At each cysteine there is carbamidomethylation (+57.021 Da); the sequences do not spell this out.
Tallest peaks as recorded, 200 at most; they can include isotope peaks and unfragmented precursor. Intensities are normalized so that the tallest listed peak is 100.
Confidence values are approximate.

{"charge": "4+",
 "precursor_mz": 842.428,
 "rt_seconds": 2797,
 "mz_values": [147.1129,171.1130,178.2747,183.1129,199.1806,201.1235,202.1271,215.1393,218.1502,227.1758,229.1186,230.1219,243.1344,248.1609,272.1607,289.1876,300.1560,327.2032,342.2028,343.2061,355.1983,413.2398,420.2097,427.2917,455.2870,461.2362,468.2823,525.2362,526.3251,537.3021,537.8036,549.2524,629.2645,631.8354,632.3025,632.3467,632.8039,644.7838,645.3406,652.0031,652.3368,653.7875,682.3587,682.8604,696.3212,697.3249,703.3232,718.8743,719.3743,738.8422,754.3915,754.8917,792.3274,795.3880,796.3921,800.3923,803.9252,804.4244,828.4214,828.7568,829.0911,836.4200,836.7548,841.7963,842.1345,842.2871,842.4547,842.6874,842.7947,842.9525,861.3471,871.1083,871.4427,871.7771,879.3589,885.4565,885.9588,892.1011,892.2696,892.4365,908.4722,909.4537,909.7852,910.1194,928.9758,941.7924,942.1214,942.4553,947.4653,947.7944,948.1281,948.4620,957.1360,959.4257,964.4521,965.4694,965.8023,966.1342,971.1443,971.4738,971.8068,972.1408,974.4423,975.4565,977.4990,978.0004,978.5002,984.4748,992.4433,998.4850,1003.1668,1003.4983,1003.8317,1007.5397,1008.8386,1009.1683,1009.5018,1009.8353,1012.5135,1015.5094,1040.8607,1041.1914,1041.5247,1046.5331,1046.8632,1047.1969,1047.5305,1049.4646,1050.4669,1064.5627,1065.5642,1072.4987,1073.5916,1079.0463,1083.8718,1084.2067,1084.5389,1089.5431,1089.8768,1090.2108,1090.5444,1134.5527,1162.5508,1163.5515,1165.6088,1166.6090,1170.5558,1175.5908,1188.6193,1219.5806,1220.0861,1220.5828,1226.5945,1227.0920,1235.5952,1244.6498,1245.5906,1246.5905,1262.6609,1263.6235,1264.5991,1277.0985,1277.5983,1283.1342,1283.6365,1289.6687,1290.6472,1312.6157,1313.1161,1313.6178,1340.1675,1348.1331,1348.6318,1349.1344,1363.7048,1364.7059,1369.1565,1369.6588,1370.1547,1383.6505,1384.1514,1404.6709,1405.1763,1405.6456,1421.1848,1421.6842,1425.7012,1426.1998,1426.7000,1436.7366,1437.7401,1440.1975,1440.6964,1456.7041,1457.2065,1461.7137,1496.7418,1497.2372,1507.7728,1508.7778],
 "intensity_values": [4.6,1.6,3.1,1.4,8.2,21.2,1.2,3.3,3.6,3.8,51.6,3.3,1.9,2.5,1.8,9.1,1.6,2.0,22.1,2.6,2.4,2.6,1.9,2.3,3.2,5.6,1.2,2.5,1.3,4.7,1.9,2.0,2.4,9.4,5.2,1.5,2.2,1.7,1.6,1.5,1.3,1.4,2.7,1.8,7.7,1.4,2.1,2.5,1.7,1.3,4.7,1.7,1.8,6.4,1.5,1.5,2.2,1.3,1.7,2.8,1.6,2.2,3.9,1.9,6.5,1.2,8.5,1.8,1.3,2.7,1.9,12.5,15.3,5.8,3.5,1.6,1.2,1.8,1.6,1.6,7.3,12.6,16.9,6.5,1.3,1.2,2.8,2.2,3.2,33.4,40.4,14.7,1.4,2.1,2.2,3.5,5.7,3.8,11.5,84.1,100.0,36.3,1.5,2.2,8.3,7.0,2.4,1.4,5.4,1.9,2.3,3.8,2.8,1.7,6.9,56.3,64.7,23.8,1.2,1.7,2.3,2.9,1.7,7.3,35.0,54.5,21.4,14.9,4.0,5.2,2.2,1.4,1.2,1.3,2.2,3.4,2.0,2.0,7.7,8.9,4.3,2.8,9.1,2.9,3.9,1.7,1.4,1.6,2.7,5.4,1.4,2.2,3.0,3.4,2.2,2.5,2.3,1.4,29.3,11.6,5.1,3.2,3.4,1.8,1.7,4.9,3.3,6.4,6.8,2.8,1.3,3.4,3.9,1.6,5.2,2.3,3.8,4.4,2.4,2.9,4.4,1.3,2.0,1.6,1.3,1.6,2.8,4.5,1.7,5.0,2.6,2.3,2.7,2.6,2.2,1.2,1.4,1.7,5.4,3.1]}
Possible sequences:
1) VEIIAN[Deamidated]DQGNRTTPSYVAFTDTERLIGDAAK (40%)
2) VEIIANDQGN[Deamidated]RTTPSYVAFTDTERLIGDAAK (30%)
3) VEIIANDQGNRTTPSYVAFTDTERLIGDAAK as its M+1 isotope (15%)
4) VEIIANDQ[Deamidated]GNRTTPSYVAFTDTERLIGDAAK (5%)
Ion assignments (top candidate):
147.1129 y1
171.1130 internal VA
199.1806 internal II-CO
201.1235 a2
202.1271 a2 isotope
215.1393 internal EI-CO
218.1502 y2
227.1758 internal II
229.1186 b2
230.1219 b2 isotope
243.1344 internal EI
272.1607 y3-NH3
289.1876 y3
300.1560 internal IAN[Deamidated]
342.2028 b3
343.2061 b3 isotope
413.2398 internal IIAN[Deamidated]
427.2917 a4
455.2870 b4
461.2362 y5
526.3251 b5
537.3021 y10 2+
537.8036 y10 2+ isotope
645.3406 y12 2+
652.0031 y18 3+
652.3368 y18 3+ isotope
718.8743 y13 2+
719.3743 y13 2+ isotope
754.3915 y14 2+
754.8917 y14 2+ isotope
803.9252 y15 2+
804.4244 y15 2+ isotope
828.4214 y23 3+
828.7568 y23 3+ isotope
829.0911 y23 3+ 2nd isotope
871.1083 y24 3+
871.4427 y24 3+ isotope
871.7771 y24 3+ 2nd isotope
885.4565 y16 2+
885.9588 y16 2+ isotope
909.4537 y25 3+
909.7852 y25 3+ isotope
910.1194 y25 3+ 2nd isotope
928.9758 y17 2+
947.7944 y26 3+
948.1281 y26 3+ isotope
948.4620 y26 3+ 2nd isotope
971.4738 y27 3+
971.8068 y27 3+ isotope
972.1408 y27 3+ 2nd isotope
977.4990 y18 2+
978.0004 y18 2+ isotope
978.5002 y18 2+ 2nd isotope
1009.1683 y28 3+
1009.5018 y28 3+ isotope
1009.8353 y28 3+ 2nd isotope
1046.8632 y29 3+
1047.1969 y29 3+ isotope
1047.5305 y29 3+ 2nd isotope
1073.5916 y10
1089.8768 y30 3+
1090.2108 y30 3+ isotope
1090.5444 y30 3+ 2nd isotope
1188.6193 y11
1289.6687 y12
1421.1848 y26 2+
1421.6842 y26 2+ isotope
1436.7366 y13
1437.7401 y13 isotope
1456.7041 y27 2+
1457.2065 y27 2+ isotope
1507.7728 y14
1508.7778 y14 isotope

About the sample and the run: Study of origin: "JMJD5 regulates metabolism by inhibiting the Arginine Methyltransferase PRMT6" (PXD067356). Organisms in this study: Homo sapiens and Mus musculus. Recorded for this sample: genotype: JMJD5 catalytically dead mutant. The protease here was trypsin. Run on Orbitrap Fusion Lumos, fragmented with HCD.